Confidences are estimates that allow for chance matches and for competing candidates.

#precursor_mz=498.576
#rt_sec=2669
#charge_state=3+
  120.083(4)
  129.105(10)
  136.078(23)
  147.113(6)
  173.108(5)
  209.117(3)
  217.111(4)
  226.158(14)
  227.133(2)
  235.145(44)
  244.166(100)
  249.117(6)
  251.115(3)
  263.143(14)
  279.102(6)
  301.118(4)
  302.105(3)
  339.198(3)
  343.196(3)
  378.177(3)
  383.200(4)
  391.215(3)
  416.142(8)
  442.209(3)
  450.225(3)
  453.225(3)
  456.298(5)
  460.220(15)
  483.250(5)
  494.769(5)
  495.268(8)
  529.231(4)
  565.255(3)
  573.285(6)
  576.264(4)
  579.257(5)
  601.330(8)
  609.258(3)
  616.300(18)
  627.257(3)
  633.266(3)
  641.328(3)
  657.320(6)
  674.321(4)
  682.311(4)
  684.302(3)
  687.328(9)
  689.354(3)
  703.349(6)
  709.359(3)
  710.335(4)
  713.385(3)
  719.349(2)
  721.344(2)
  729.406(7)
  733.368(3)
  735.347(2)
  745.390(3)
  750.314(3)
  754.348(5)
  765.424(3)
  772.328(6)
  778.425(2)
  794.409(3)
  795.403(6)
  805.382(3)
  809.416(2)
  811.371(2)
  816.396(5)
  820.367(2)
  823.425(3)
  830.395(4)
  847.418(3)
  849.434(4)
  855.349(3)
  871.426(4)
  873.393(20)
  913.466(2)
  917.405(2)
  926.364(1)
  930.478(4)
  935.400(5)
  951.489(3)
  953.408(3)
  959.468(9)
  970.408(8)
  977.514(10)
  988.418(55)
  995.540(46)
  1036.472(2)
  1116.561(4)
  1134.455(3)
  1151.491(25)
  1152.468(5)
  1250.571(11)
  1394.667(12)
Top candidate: VYDGENLKDTDPK
Reliability: 99%
Other contenders: -
Mods: none | Theoretical neutral mass: 1492.7046 Da | Bond coverage: 7 of 12 | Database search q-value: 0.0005 | Stretches of unproven order: G4-E5, N6-L7, K8-D11
Peak identities:
y1-H2O	129.105
immonium Y	136.078
y1	147.113
y2-H2O	226.158
a2	235.145
y2	244.166
b2	263.143
internal GEN	301.118
internal DGEN	416.142
y11++	616.300
b12++	674.321
y6	703.349
y8-NH3	913.466
y8	930.478
y10	1116.561
b11	1250.571
y12	1394.667

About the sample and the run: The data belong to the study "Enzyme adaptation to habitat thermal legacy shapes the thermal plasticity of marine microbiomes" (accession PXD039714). Recorded for this sample: organism: marine sediment microbial community; material: marine sediment proteome. Proteins were digested with trypsin. Source instrument: TripleTOF 5600.